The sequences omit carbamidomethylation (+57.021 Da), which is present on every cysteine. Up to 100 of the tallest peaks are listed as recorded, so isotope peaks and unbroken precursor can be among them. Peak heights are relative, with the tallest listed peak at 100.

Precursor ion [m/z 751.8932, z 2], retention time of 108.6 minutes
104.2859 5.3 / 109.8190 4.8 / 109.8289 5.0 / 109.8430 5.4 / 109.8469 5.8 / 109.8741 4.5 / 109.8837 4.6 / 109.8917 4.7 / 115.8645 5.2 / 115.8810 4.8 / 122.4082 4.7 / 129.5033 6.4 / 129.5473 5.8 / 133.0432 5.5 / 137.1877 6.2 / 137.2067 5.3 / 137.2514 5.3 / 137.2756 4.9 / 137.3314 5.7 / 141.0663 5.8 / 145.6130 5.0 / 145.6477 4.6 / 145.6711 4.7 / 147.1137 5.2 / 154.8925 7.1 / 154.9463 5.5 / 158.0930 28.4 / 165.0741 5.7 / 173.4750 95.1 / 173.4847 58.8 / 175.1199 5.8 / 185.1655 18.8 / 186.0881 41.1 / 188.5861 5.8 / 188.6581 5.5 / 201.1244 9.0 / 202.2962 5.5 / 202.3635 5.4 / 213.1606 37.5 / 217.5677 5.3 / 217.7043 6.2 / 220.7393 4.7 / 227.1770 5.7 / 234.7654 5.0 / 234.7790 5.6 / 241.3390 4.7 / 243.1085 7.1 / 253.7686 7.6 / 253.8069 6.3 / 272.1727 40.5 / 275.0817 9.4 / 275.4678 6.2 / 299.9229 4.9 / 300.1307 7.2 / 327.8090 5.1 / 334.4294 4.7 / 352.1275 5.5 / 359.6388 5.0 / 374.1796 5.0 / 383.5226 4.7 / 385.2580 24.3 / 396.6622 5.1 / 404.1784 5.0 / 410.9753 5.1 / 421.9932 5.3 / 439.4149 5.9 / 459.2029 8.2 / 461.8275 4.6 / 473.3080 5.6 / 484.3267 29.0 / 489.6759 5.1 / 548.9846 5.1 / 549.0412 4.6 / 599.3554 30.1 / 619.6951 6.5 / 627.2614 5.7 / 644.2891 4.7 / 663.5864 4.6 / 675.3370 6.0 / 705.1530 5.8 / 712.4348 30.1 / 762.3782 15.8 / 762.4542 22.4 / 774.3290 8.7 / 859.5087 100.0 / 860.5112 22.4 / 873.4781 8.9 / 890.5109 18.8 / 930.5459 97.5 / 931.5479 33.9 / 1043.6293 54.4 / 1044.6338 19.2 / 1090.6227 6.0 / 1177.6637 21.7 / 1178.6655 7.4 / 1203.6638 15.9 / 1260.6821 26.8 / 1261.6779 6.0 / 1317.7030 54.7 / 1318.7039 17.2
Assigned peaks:
175.1199	y_1
272.1727	y_2
385.2580	y_3
484.3267	y_4
599.3554	y_5
712.4348	y_6
859.5087	y_7
930.5459	y_8
1043.6293	y_9
1203.6638	y_10
1260.6821	y_11
1317.7030	y_12
186.0881	b_2
243.1085	b_3
300.1307	b_4
644.2891	b_7
627.2614	b_7-NH3
774.3290	b_8-NH3
158.0930	a_2
185.1655	int VL-CO
213.1606	int VL
275.0817	int GGC
133.0432	C(cam) immonium
860.5112	y_7 iso1
931.5479	y_8 iso1
1044.6338	y_9 iso1
1261.6779	y_11 iso1
1318.7039	y_12 iso1
Match: NAGGCLAFLDVLPR (0.99)
Molecular formula: C66H107N19O19S; Calculated monoisotopic mass: 1501.7711 Da; Precursor error: +0.5 ppm; Explained intensity: 57%; Bonds covered: 12 of 13; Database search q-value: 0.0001; Protein match: Anthranilate synthase, glutamine amidotransferase component (trpG, Q72EV2); Residues: 59-72; Organism: Nitratidesulfovibrio vulgaris; Stretches of unproven order: N1-A2

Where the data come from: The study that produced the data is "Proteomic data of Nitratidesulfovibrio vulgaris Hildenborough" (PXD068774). Material from Nitratidesulfovibrio vulgaris str. Hildenborough was analysed. Experimental condition: strain: Hildenborough DSM 644; material: whole cell pellet; treatment: no sulfamethoxazole; dose: 0 µM; medium: hydrogen, acetate, sulfate; time: day 31, late stationary phase; extract: tryptic digest of crude extract. Enzyme: trypsin. Note that the data were acquired on Orbitrap Fusion with HCD fragmentation.